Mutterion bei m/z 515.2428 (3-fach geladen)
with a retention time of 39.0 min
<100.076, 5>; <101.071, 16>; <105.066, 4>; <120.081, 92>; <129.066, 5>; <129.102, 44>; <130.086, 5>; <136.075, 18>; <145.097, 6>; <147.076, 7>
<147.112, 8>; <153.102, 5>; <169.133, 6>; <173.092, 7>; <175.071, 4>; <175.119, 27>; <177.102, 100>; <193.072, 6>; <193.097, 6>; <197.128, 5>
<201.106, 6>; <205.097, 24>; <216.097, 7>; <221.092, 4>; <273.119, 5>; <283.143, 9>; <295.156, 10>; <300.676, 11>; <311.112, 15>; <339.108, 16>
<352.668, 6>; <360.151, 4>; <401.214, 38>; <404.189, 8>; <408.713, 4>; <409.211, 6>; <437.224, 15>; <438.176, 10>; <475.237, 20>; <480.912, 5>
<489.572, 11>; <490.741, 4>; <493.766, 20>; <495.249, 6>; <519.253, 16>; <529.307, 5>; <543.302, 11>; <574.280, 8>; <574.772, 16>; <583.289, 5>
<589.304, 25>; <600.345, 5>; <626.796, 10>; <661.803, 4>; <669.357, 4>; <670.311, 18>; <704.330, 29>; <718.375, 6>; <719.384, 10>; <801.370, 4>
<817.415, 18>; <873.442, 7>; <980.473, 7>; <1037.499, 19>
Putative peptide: GFSSQGYIDGKNDR - 99%
Monoisotopic mass: 1542.7063 Da | Backbone bonds with an ion: 9 of 13 | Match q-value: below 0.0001 | Protein match: 3-oxoacyl-[acyl-carrier-protein] synthase I, chloroplastic (AXG93_1200s1550, A0A176WKY2) | Observed mass: 1542.707 Da
Fragment matches:
immonium Q 101.071
immonium F 120.081
immonium Y 136.075
internal-SS-CO 147.076
internal-SS 175.071
y1 175.119
a2 177.102
internal-GY-CO 193.097
b2 205.097
internal-SQ 216.097
internal-GY 221.092
y2-NH3 273.119
y5++ 295.156
y6++ 352.668
internal-SSQG 360.151
y3 404.189
y7++ 409.211
y8++ 490.741
y9++ 519.253
y10-H2O++ 574.280
y10-NH3++ 574.772
y5 589.304
y11++ 626.796
y12-NH3++ 661.803
y12++ 670.311
y6 704.330
y7 817.415
y8 980.473
y9 1037.499

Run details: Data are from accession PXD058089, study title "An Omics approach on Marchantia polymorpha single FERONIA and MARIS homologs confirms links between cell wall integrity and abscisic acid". The material is from Marchantia polymorpha. Sample conditions: run type: fraction series; material: thallus with rhizoids; pooled conditions: Tak-1, Tak-2, Mpfer-1, Mpmri-1; extract: strong cation exchange fractionation; fraction: SCX fraction 8. Digestion of the proteins employed trypsin. The instrument was Q Exactive Plus, and the fragmentation method was HCD.